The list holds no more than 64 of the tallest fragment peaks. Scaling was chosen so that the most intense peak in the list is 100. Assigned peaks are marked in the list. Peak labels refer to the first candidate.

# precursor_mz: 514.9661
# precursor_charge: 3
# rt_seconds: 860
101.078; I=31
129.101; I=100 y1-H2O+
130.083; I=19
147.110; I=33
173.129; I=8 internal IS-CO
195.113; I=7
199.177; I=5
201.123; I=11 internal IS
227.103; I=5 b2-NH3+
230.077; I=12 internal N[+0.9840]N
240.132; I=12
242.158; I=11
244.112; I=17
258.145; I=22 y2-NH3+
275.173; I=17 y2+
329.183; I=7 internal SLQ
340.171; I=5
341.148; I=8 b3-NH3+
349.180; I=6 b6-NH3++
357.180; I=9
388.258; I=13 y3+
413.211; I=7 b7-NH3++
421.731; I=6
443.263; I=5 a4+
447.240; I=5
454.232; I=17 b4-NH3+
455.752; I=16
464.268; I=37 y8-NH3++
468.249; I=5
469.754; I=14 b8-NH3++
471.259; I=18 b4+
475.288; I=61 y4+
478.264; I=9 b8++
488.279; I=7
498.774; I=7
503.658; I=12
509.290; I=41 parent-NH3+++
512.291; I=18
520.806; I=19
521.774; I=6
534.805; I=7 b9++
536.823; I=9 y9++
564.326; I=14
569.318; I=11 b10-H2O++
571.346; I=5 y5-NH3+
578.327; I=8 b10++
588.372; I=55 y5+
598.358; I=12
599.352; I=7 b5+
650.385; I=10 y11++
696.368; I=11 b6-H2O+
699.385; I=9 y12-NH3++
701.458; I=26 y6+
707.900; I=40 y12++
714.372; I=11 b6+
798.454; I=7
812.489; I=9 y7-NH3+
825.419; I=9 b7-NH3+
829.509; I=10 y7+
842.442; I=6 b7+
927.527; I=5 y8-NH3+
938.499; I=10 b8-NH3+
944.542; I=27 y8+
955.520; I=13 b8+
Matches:
- KN[+0.9840]NLKDQLISLQK: firm
Modified residues: deamidation on N2
Calculated mass: 1541.8777 Da
Share of listed intensity explained: 72%
Precursor neutral mass: 1541.876 Da
Residues whose order the peaks leave open: N3-L4, Q12-K13

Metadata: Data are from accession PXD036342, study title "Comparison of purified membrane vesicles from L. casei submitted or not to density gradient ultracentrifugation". The sample is from Lacticaseibacillus casei BL23. Culture supernatant filtered, ultrafiltered (100 kDa), ultracentrifuged; optionally iodixanol gradient purified. SDS-PAGE, in-gel trypsin digestion (intense bands separate), nanoLC-MS/MS on C18 with Orbitrap Exploris 480; 35-min gradient for bands, 120-min for rest; MS1 label-free quantification. The sample: strain: BL23; genome: NC_010999; material: membrane vesicles from culture supernatant; medium: MRS; time: 24 h growth; extract: vesicles by ultracentrifugation only; fraction: intense gel band 1. The peptides result from digestion with trypsin. Acquisition was done on Orbitrap Exploris 480.